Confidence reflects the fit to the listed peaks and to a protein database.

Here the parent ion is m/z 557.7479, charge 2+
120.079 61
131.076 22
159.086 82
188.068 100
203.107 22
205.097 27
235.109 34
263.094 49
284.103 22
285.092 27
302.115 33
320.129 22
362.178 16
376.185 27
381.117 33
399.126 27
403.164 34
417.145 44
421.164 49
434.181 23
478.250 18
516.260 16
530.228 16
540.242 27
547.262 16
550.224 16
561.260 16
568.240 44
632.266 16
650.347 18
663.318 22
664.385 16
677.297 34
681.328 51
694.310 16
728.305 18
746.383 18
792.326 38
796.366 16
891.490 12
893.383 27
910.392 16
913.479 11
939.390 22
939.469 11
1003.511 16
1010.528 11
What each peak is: 205.097 (y1 +W) | 694.310 (y5) | 421.164 (b4) | 568.240 (b5 +F) | 681.328 (b6 +L) | 796.366 (b7 +D) | 910.392 (b8 +N) | 302.115 (y2-NH3) | 417.145 (y3-NH3) | 530.228 (y4-NH3) | 677.297 (y5-NH3) | 792.326 (y6-NH3) | 939.390 (y7-NH3) | 403.164 (b4-H2O) | 550.224 (b5-H2O) | 663.318 (b6-H2O) | 893.383 (b8-NH3) | 540.242 (a5) | 376.185 (DFL internal) | 120.079 (imm. F)
Call: TGFDFLDNW - 99%
PTMs: none
Elemental formula: C53H67N11O16
Precursor mass error: +4.1 ppm
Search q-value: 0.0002
Protein's organism: Homo sapiens

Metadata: The biological material was derived from Homo sapiens. Digestion: trypsin. The experiment used TripleTOF 5600 as its mass spectrometer.